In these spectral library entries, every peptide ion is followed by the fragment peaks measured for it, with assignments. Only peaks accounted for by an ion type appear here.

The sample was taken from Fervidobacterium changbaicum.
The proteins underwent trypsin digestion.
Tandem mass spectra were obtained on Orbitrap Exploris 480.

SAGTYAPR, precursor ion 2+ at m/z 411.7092
129.114	9	immonium R
131.082	100	a2
136.076	26	immonium Y
141.066	29	b2-H2O
158.093	13	y1-NH3
159.077	59	b2
175.119	77	y1
198.087	6	b3-H2O
216.099	13	b3
255.145	17	y2-NH3
272.171	11	y2
323.669	13	y6-H2O++
343.208	14	y3
506.273	32	y4
607.318	8	y5
646.334	10	y6-H2O
647.320	9	y6-NH3
664.340	56	y6
Assignment confidence: very strong

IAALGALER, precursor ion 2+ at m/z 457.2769
129.065	6	int(GA)
143.082	8	int(AA)
157.133	80	a2
171.113	8	int(LG)
175.119	36	y1
185.128	99	b2
242.150	11	int(ALG)
243.135	8	int(LE)
256.166	36	b3
488.280	8	y4
545.304	100	y5
658.390	48	y6
729.425	91	y7
800.462	59	y8
Assignment confidence: very strong

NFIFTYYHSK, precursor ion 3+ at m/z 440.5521
120.081	100	immonium F
129.102	13	y1-H2O
130.086	2	y1-NH3
136.075	28	immonium Y
147.113	2	y1
216.137	2	y2-H2O
221.129	15	int(FT-CO)
225.099	7	int(HS)
231.113	3	int(FT-H2O)
233.165	24	int(FI-CO)
234.122	34	a2
237.123	6	int(TY-CO)
245.091	4	b2-NH3
249.122	6	int(FT)
261.160	5	int(FI)
262.119	8	b2
265.119	2	int(TY)
273.135	3	int(YH-CO)
301.129	9	int(YH)
340.165	2	y5-H2O++
349.167	4	y5++
353.194	6	y3-H2O
371.203	18	y3
375.200	3	b3
399.695	4	y6++
464.192	6	int(YYH)
473.231	5	y7++
534.266	15	y4
565.242	3	int(TYYH)
679.316	2	y5-H2O
697.328	21	y5
780.365	4	y6-H2O
798.376	26	y6
927.434	2	y7-H2O
945.441	9	y7
Assignment confidence: very strong